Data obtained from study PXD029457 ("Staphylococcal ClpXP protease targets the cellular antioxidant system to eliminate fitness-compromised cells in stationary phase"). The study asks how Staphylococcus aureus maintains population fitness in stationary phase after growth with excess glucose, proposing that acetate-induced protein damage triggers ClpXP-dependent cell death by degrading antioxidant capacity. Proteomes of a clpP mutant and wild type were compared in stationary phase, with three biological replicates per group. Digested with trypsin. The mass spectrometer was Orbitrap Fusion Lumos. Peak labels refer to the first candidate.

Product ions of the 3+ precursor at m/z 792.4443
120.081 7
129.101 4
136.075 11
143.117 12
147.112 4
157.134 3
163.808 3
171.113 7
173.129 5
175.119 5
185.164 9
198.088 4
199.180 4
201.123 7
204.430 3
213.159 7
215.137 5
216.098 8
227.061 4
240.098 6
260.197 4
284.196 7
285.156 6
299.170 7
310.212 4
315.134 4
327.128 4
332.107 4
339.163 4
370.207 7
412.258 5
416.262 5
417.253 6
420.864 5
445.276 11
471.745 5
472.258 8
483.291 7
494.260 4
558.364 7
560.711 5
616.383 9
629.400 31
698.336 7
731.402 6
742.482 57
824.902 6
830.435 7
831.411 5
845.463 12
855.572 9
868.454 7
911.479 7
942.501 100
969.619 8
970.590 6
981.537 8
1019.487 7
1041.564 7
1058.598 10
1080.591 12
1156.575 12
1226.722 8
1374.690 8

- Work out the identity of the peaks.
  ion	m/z
y_1	147.11
y_2	260.20
y_4	445.28
y_5	558.36
y_6	629.40
y_7	742.48
y_8	855.57
y_9	969.62
y_11	1226.72
b_2	171.11
b_3	285.16
y_1-H2O	129.10
b_10-NH3	1019.49
a_2	143.12
internal AIN	299.17
internal AINA	370.21
internal NIIA	412.26
imm Y	136.08

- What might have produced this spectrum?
  GINTSLSLYSLEQNIIAINALK
Chance of being right: 0.99

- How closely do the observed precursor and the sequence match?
  m/z (calc) = 792.4442; error = +0.1 ppm.

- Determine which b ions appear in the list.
  b2 and b3.

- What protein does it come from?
  TIGR04141 family sporadically distributed protein (GO814_02920, A0A5P6T026), residues 461 to 482 (other genes whose proteins hold it: 8).